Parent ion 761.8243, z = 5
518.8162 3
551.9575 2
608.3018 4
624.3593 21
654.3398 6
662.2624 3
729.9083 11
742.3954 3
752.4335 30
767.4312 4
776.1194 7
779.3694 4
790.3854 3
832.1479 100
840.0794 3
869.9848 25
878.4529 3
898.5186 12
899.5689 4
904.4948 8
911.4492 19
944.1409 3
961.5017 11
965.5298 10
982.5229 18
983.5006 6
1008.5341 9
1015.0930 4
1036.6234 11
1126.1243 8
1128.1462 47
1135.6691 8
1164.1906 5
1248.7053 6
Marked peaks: 832.15 (y24+++), 1128.15 (y21++), 752.43 (y21+++), 982.52 (b9), 1036.62 (y10), 1008.53 (y29+++), 1135.67 (y11), 776.12 (y22+++), 899.57 (y9), 1015.09 (y19++), 518.82 (y10++)
Sequences that fit:
* SLQPEKVAELSEPAAPEVKETIHSVVHGLLATLSPK, probable
Formula: C170H282N44O54 | Precursor mass error: +4.7 ppm | Bonds covered: 9 of 35 | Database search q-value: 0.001 | Precursor neutral mass: 3804.085 Da

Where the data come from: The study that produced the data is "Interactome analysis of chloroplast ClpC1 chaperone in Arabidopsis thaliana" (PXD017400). The sample material stems from Arabidopsis thaliana. Conditions of this sample: material: rosette leaf, StrepTactin affinity eluate. Protease used: trypsin. The experiment used Q Exactive as its mass spectrometer.